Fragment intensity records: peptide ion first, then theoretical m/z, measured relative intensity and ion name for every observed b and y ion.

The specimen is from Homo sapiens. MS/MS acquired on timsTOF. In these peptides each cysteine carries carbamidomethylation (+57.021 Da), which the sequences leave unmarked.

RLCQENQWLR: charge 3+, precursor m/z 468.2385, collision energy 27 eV
{288.20, 0.433} [y2]
{430.22, 0.616} [b3]
{465.22, 1.000} [b7²⁺]
{474.28, 0.445} [y3]
{558.26, 0.738} [b8²⁺]
{558.28, 0.780} [b4]
{602.34, 0.354} [y4]
{687.32, 0.598} [b5]
{716.38, 0.561} [y5]
{801.37, 0.537} [b6]
{845.43, 0.342} [y6]
{929.43, 0.293} [b7]
{973.48, 0.055} [y7]

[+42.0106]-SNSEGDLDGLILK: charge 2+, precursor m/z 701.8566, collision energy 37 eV
{244.09, 0.447} [b2]
{331.12, 0.612} [b3]
{460.17, 0.650} [b4]
{632.22, 1.000} [b6]
{658.41, 0.864} [y6]
{745.30, 0.427} [b7]
{771.50, 0.854} [y7]
{943.55, 0.087} [y9]
{1072.59, 0.466} [y10]
{1273.66, 0.243} [y12]

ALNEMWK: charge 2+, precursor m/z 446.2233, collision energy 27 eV
{333.19, 0.439} [y2]
{464.23, 0.625} [y3]
{593.28, 0.324} [y4]
{707.32, 1.000} [y5]
{820.40, 0.682} [y6]

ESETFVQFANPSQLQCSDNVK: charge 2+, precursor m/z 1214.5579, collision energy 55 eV
{475.25, 0.260} [y4]
{562.28, 1.000} [y5]
{594.24, 0.760} [b5]
{693.31, 0.646} [b6]
{821.37, 0.771} [b7]
{850.37, 0.479} [y7]
{968.44, 0.115} [b8]
{1039.47, 0.396} [b9]
{1178.55, 0.312} [y10]
{1275.60, 0.562} [y11]
{1389.64, 0.438} [y12]

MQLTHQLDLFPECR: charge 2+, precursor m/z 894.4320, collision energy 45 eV
{260.11, 0.699} [b2]
{373.19, 1.000} [b3]
{464.19, 0.959} [y3]
{474.24, 0.315} [b4]
{561.24, 0.630} [y4]
{611.30, 0.932} [b5]
{708.31, 0.835} [y5]
{739.36, 0.808} [b6]
{821.40, 0.753} [y6]
{852.44, 0.452} [b7]
{936.42, 0.123} [y7]
{967.47, 0.767} [b8]
{1049.51, 1.000} [y8]
{1080.55, 0.329} [b9]
{1177.57, 0.274} [y9]
{1227.62, 0.178} [b10]
{1415.67, 0.849} [y11]

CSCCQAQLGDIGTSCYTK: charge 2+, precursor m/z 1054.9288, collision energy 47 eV
{248.16, 1.000} [y2]
{658.29, 0.936} [y5]
{816.36, 0.855} [y7]
{895.29, 0.581} [b7]
{1101.49, 0.161} [y10]

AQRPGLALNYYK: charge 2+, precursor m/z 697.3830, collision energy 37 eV
{310.18, 0.700} [y2]
{356.20, 0.410} [b3]
{473.24, 0.530} [y3]
{587.28, 0.280} [y4]
{623.36, 0.250} [b6]
{694.40, 0.330} [b7]
{700.37, 0.640} [y5]
{771.40, 1.000} [y6]
{807.48, 0.820} [b8]
{921.53, 0.730} [b9]
{941.51, 0.480} [y8]
{1084.59, 0.590} [b10]
{1247.65, 0.490} [b11]

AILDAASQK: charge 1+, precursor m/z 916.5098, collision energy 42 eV
{362.20, 0.314} [y3]
{433.24, 0.471} [y4]
{484.28, 0.826} [b5]
{504.28, 1.000} [y5]
{770.40, 0.366} [b8]

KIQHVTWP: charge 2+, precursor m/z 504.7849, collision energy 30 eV
{507.30, 0.446} [b4]
{606.37, 0.099} [b5]
{639.32, 0.406} [y5]
{707.42, 1.000} [b6]
{767.38, 0.762} [y6]
{893.50, 0.406} [b7]